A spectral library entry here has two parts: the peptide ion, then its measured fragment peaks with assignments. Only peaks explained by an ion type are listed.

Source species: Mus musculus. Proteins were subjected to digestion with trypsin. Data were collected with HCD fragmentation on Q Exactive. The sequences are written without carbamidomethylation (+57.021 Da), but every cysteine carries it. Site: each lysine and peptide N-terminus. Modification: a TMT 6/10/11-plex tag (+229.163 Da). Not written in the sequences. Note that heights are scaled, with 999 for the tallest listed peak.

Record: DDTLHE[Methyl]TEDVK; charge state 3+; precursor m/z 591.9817
102.056 10 imm. E
110.072 999 imm. H
230.170 251 whole tag
253.130 30 int. HE[Methyl]-CO
281.125 58 int. HE[Methyl]
345.197 100 b(1)
346.125 12 int. TED
352.198 10 int. TLH
359.250 12 y(1)-NH3
376.276 280 y(1)
402.218 16 y(5)-NH3++
406.211 171 b(5)++
460.225 245 b(2)
473.257 22 y(6)-H2O++
475.345 314 y(2)
477.741 32 b(6)++
519.258 23 b(7)-H2O++
533.278 40 a(3)
543.262 39 b(3)-H2O
561.272 330 b(3)
590.372 106 y(3)
646.361 183 a(4)
650.302 16 b(9)++
656.345 53 b(4)-H2O
674.356 512 b(4)
701.403 28 y(4)-H2O
719.414 69 y(4)
783.421 32 a(5)
802.451 13 y(5)-H2O
811.415 54 b(5)
820.461 116 y(5)
945.509 12 y(6)-H2O
963.520 37 y(6)
Confidence: strong, 90%

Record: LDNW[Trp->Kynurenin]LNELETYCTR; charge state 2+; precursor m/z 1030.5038
112.087 31 imm. R-NH3
133.043 34 imm. C(cam)
136.076 85 imm. Y
158.093 58 y(1)-NH3
175.119 187 y(1)
230.170 999 whole tag
259.141 29 y(2)-NH3
276.167 32 y(2)
315.260 242 a(1)
343.255 336 b(1)
357.177 22 int. LNE
419.171 44 y(3)-NH3
436.199 39 y(3)
458.282 457 b(2)
544.331 26 a(3)
572.325 109 b(3)
599.261 34 y(4)
683.280 14 y(5)-NH3
700.309 120 y(5)
762.400 145 b(4)
847.486 38 a(5)
875.484 68 b(5)
942.436 65 y(7)
989.525 63 b(6)
1021.993 46 precursor-NH3++
1071.479 28 y(8)
1090.567 13 a(7)
1101.549 27 b(7)-NH3
1118.566 80 b(7)
1185.524 47 y(9)
1298.606 30 y(10)
1360.685 13 b(9)
1471.647 26 y(11)-NH3
1472.653 27 y(11)-NH3 13C
1488.686 13 y(11)
1489.680 22 y(11) 13C
1602.713 56 y(12)
Confidence: strong, 90%

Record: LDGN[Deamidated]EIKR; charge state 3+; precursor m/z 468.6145
102.056 83 imm. E
112.087 70 imm. R-NH3
157.109 22 y(1)-H2O
158.093 99 y(1)-NH3
173.056 29 int. DG
175.119 557 y(1)
230.170 800 whole tag
266.692 39 y(2)++
314.721 23 y(3)-NH3++
315.259 101 a(1)
323.235 225 y(3)++
343.255 135 b(1)
378.750 142 y(4)-H2O++
387.756 999 y(4)++
436.756 40 y(5)-NH3++
445.270 52 y(5)++
458.282 425 b(2)
465.268 30 y(6)-NH3++
471.348 40 int. IK
473.780 318 y(6)++
515.304 116 b(3)
515.351 150 y(2)-NH3
531.293 41 y(7)++
600.394 47 int. EIK
628.438 35 y(3)-NH3
630.330 560 b(4)
731.375 33 a(5)
759.373 113 b(5)
774.505 23 y(4)
Confidence: very strong, 99%